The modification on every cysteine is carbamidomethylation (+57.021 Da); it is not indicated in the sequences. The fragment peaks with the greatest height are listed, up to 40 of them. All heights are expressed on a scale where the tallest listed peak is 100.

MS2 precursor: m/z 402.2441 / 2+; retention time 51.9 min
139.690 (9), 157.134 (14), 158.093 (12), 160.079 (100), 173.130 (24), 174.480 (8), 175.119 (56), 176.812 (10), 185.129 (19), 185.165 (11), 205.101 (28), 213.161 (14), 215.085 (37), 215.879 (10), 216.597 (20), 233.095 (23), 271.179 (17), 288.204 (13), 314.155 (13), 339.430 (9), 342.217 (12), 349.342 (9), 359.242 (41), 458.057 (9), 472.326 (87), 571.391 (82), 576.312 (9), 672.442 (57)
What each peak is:
mz,ion
157.134,internal IA-CO
158.093,y1-NH3+
175.119,y1+
185.129,internal IA
185.165,internal VI-CO
205.101,a2+
213.161,internal VI
215.085,b2-H2O+
233.095,b2+
271.179,y2-NH3+
288.204,y2+
314.155,b3-H2O+
342.217,y3-NH3+
359.242,y3+
472.326,y4+
571.391,y5+
672.442,y6+
Plausible peptides:
1. MTVIALR (confidence 99%)
Modifications: none; Chemical formula: C35H66N10O9S; Calculated mass: 802.4735 Da; Precursor mass error: +0.2 ppm; Explained intensity: 71%; Backbone bonds with an ion: 6 of 6; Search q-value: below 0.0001; Observed mass: 802.474 Da; Order not shown by the fragments: none

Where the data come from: The study's record names Candida albicans and Proteus mirabilis HI4320. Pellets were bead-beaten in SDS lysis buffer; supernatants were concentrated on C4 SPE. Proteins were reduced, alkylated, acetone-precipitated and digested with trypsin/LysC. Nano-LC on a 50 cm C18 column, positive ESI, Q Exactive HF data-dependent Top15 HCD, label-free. Sample conditions: strain: HI4320; medium: KBM cell culture medium; treatment: none (unconditioned medium); time: 5 h. Cleaved with trypsin. Data were collected on Q Exactive HF.